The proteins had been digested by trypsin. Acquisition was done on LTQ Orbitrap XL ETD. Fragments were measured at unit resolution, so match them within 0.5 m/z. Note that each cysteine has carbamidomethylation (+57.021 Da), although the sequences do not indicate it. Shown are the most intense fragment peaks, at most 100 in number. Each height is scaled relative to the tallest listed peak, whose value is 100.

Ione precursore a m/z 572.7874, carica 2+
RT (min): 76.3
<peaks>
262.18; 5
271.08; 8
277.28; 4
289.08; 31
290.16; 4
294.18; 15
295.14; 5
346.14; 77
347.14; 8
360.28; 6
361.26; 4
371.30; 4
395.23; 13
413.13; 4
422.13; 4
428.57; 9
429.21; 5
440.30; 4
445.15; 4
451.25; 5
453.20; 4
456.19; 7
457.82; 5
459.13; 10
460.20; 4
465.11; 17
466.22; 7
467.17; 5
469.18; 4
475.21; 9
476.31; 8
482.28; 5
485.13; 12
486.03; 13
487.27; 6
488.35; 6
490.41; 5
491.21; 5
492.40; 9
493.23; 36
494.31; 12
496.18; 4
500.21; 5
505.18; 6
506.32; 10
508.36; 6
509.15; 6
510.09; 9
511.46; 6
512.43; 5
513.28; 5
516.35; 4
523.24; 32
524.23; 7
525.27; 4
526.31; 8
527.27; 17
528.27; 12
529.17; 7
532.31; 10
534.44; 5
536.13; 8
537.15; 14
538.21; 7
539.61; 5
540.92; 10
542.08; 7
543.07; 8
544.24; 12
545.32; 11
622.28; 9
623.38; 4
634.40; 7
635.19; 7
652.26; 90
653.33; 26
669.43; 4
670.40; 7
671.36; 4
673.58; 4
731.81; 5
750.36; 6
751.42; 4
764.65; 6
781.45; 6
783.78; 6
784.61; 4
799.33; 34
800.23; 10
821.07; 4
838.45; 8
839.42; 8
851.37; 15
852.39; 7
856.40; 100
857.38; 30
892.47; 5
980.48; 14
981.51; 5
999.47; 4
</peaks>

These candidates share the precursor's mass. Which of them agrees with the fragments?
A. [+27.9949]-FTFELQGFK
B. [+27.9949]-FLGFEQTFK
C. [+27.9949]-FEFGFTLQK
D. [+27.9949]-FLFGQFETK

Option B: [+27.9949]-FLGFEQTFK.

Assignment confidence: fairly confident, 90%
Marked peaks: {"b2-H2O": 271.08, "b2": 289.08, "y2": 294.18, "b3": 346.14, "y3": 395.23, "b4-H2O": 475.21, "y8^2+": 485.13, "b4": 493.23, "b4 M+1": 494.31, "y4": 523.24, "y4 M+1": 524.23, "b5": 622.28, "b5 M+1": 623.38, "y5": 652.26, "y5 M+1": 653.33, "b6": 750.36, "y6-H2O": 781.45, "y6": 799.33, "y6 M+1": 800.23, "b7": 851.37, "b7 M+1": 852.39, "y7": 856.40, "y7 M+1": 857.38, "b8-H2O": 980.48}